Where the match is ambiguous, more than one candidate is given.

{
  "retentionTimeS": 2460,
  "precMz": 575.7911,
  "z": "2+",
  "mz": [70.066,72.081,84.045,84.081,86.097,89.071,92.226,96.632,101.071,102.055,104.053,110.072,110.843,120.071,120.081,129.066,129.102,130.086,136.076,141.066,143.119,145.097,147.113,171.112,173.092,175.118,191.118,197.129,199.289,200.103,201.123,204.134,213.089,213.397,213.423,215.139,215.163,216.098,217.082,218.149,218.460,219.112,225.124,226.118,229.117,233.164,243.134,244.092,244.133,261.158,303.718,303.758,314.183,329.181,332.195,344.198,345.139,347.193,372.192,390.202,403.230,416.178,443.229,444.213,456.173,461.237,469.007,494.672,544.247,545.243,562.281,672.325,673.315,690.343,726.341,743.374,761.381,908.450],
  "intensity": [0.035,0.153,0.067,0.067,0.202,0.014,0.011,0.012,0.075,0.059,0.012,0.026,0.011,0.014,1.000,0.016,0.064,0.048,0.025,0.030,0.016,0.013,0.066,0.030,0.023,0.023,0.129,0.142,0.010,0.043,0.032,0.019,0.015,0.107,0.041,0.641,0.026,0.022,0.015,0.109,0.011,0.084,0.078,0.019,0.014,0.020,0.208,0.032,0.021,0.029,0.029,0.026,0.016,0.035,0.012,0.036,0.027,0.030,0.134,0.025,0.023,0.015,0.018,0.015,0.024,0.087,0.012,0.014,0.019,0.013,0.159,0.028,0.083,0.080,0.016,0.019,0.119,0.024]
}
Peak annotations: 147.113 [y1], 218.149 [y2], 347.193 [y3], 562.281 [y5], 761.381 [y7], 908.450 [y8], 243.134 [b2], 390.202 [b3], 461.237 [b4], 690.343 [b6], 129.102 [y1-H2O], 130.086 [y1-NH3], 201.123 [y2-NH3], 329.181 [y3-H2O], 444.213 [y4-NH3], 743.374 [y7-H2O], 225.124 [b2-H2O], 372.192 [b3-H2O], 443.229 [b4-H2O], 672.325 [b6-H2O], 673.315 [b6-NH3], 102.055 [a1], 215.139 [a2], 191.118 [FA-CO internal], 200.103 [AQ internal], 216.098 [TN internal], 219.112 [FA internal], 233.164 [LF-CO internal], 244.092 [NE internal], 261.158 [LF internal], 332.195 [LFA internal], 345.139 [TNE internal], 416.178 [TNEA internal], 84.045 [imm(E-H2O)], 84.081 [imm(K-NH3)], 86.097 [imm(L/I)], 101.071 [imm(Q)], 120.081 [imm(F)]
Proposed sequence: ELFAQTNEAK, very strong, 99%
PTMs: none; Chemical formula: C50H79N13O18; Calculated monoisotopic mass: 1149.5666 Da; Mass error: +0.9 ppm; Matched intensity: 78%; Cleavages seen: 8 of 9; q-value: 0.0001; Protein: UvrABC system protein A (uvrA, A0ABN9YX64); Location: 719-728; Organism: Fructobacillus tropaeoli; Neutral mass: 1149.568 Da; Residues whose order the peaks leave open: E1-L2

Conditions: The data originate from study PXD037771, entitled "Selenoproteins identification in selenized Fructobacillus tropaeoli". This sample is of Fructobacillus tropaeoli origin. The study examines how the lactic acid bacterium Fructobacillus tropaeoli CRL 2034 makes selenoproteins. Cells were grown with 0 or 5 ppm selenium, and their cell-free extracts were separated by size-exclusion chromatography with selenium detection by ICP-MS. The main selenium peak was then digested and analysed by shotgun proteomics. Sample conditions: strain: CRL 2034; material: cell-free extract; medium: MRSf; time: 24 h growth; extract: size-exclusion chromatography selenium peak fraction, trypsin digest. Digestion protease: trypsin. The spectra come from Q Exactive HF, and fragmentation was by HCD.